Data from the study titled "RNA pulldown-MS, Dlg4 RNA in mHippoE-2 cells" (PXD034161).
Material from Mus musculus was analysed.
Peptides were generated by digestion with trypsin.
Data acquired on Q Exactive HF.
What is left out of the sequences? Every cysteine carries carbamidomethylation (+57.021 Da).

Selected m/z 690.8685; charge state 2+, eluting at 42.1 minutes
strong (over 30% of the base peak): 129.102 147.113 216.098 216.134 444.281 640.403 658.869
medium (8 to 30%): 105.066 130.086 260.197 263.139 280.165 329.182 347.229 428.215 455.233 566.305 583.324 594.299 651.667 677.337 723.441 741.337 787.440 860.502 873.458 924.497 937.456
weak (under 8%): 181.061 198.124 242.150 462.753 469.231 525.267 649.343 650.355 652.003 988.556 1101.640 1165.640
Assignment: SQLQHM(+15.99)PVPSIK, probability 99%
PTMs: oxidation on M6 | Calculated mass: 1379.7231 Da | Precursor error: -0.5 ppm | Share of listed intensity explained: 80% | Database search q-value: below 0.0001 | Protein: Replication protein A 32 kDa subunit (Rpa2, Q62193) | Residues: 232-243 | Residues the ladder does not order: S1-Q2, P7-V8
Identified fragments:
ion	m/z
y1	147.113
y2	260.197
y3	347.229
y4	444.281
y6	640.403
y7	787.440
y8	924.497
y8++	462.753
y10	1165.640
y10++	583.324
b2	216.098
b3	329.182
b5	594.299
b6	741.337
b8	937.456
b8++	469.231
y1-H2O	129.102
y1-NH3	130.086
y7-CH4SO	723.441
y8-CH4SO	860.502
y9-CH4SO	988.556
y10-CH4SO	1101.640
b6-CH4SO	677.337
b8-CH4SO	873.458
a5	566.305
p-CH4SO++	658.869
internal QL	242.150